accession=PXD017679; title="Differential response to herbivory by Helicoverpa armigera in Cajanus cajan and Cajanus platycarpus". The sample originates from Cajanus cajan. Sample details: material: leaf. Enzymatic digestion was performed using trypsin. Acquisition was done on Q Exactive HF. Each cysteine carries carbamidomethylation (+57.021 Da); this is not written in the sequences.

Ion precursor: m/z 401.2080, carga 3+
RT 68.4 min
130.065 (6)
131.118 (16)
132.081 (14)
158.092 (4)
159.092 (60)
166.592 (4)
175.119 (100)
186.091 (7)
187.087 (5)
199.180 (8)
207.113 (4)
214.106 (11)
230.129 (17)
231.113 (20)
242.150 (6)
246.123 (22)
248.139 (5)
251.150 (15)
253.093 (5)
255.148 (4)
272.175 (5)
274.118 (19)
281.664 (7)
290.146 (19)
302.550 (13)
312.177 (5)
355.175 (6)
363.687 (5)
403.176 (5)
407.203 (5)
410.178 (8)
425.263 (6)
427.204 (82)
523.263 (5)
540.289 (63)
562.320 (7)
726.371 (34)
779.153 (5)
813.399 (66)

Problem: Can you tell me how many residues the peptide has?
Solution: Number of residues: 9.

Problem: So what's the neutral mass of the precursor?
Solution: Computed: 1200.602 Da. Method: (m/z − 1.00728) × 3.

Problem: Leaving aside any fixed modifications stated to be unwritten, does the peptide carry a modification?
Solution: No reportable modification.

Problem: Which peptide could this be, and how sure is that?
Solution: IQFSWIHDR 99%

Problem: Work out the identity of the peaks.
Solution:
  158.092 y1-NH3
  159.092 Imm-W
  175.119 y1
  214.106 y3^2
  242.150 b2
  246.123 int. SW-CO
  251.150 int. IH
  253.093 int. HD
  274.118 int. SW
  290.146 y2
  355.175 y5-NH3^2
  363.687 y5^2
  407.203 y6^2
  410.178 y3-NH3
  427.204 y3
  523.263 y4-NH3
  540.289 y4
  726.371 y5
  813.399 y6

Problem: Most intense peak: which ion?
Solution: The ion at m/z 175.119 is y1, corresponding to the last residue (R), charge 1+.

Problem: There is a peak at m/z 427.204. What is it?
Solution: m/z 427.204: y3, the last 3 residues (HDR), charge 1+.